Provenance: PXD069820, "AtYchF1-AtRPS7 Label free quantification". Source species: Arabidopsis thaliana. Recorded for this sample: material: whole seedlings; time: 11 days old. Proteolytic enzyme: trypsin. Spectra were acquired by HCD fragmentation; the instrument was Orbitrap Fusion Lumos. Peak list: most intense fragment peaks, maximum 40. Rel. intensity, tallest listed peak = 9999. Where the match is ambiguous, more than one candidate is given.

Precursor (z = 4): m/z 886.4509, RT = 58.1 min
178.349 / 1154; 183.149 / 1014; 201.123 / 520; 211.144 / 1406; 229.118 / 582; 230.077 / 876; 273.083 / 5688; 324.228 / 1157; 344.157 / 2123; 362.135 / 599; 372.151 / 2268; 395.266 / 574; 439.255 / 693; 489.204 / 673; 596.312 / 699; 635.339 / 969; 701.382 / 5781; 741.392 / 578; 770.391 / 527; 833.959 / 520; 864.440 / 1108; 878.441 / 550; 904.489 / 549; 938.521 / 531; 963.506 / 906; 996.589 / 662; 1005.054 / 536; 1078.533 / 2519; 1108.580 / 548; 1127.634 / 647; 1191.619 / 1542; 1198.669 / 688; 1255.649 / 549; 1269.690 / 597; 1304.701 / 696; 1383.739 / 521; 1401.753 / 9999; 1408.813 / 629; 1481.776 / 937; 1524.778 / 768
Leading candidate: DIMEMVAPAGPMYQAGTLSGNPLAMTAGIHTLKR 0.60
Precursor neutral mass: 3541.774 Da
Fragment matches:
  201.12 a2
  229.12 b2
  489.20 b4
  833.96 y16²⁺
  996.59 y9
  1005.05 y20²⁺
  1127.63 y10
  1198.67 y11
  1255.65 y24-H2O²⁺
  1408.81 y13